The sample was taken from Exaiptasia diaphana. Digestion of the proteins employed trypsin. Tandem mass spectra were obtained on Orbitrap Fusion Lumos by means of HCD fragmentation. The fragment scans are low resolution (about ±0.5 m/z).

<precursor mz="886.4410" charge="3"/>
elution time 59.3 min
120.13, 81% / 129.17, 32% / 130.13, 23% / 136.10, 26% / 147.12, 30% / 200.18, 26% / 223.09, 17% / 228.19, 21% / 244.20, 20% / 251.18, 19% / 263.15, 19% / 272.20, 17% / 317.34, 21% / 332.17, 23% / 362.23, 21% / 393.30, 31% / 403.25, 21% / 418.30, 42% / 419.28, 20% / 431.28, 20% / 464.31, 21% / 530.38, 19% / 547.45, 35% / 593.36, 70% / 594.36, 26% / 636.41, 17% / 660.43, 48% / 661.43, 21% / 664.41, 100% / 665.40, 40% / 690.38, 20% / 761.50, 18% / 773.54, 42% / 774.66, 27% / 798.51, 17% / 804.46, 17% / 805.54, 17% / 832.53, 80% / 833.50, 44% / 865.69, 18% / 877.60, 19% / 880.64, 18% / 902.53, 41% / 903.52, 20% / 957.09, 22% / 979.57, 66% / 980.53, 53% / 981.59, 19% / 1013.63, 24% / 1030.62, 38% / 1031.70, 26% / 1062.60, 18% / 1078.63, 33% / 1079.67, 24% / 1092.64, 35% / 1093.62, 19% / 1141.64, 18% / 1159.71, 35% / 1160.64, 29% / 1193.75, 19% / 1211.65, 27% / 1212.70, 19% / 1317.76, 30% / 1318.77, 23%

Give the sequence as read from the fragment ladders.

Since the precursor at m/z 886.4410 has charge 3+, its neutral mass is 2656.301 Da.

y ions read from the C-terminal end; the starting point is water plus a proton (19.018):
y1 147.12: +128.10 = K/Q
y3 317.34: +170.22 = a gap that could be A + V, or G + L/I
y4 418.30: +100.96 = T
y5 547.45: +129.15 = E
y6 660.43: +112.98 = L/I
y7 773.54: +113.11 = L/I
y8 902.53: +128.99 = E
y9 1030.62: +128.09 = K/Q
y10 1159.71: +129.09 = E
y12 1317.76: +158.05 = a gap that could be A + S, or G + T
Mass difference, last y ion to MH+: 1339.55 = an open gap

b ladder (N-terminus first), start = proton (1.007):
b 393.30: +392.29 = an open gap
b 464.31: +71.01 = A
b 593.36: +129.05 = E
b 664.41: +71.05 = A
b 761.50: +97.09 = P
b 832.53: +71.03 = A
b 979.57: +147.04 = F
b 1078.63: +99.06 = V
b 1193.75: +115.12 = D

Given the precursor mass, the b ion at 1193.75 and the y ion at 1317.76 break bonds that are 146.81 apart: a gap consistent with F, or M(+15.99)

From these steps alone: [gap 392.29]AEAPAFVD[gap 146.81][gap 158.05]E(K/Q)ELLET[gap 170.22](K/Q). Mass does not tell L from I, so L stands for either.

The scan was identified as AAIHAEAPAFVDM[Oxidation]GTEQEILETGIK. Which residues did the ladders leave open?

392.29 = AAIH (calculated 392.217)
146.81 = M[Oxidation] (calculated 147.035)
158.05 = GT (calculated 158.069)
170.22 = GI (calculated 170.106)
Peptide mass: 2656.305 Da (calculated).

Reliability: 0.99
Annotated peaks:
* 120.13 = imm F
* 129.17 = y1-H2O
* 147.12 = y1
* 228.19 = a3
* 317.34 = y3
* 393.30 = b4
* 418.30 = y4
* 464.31 = b5
* 530.38 = y5-NH3
* 547.45 = y5
* 593.36 = b6
* 594.36 = b6 M+1
* 636.41 = a7
* 660.43 = y6
* 661.43 = y6 M+1
* 664.41 = b7
* 665.40 = b7 M+1
* 690.38 = b14-H2O 2+
* 761.50 = b8
* 773.54 = y7
* 774.66 = y7 M+1
* 804.46 = a9
* 805.54 = b16-H2O 2+
* 832.53 = b9
* 833.50 = b9 M+1
* 880.64 = prec-H2O 3+
* 902.53 = y8
* 903.52 = y8 M+1
* 979.57 = b10
* 980.53 = b10 M+1
* 1013.63 = y9-NH3
* 1030.62 = y9
* 1031.70 = y9 M+1
* 1078.63 = b11
* 1079.67 = b11 M+1
* 1141.64 = y10-H2O
* 1159.71 = y10
* 1160.64 = y10 M+1
* 1193.75 = b12
* 1317.76 = y12
* 1318.77 = y12 M+1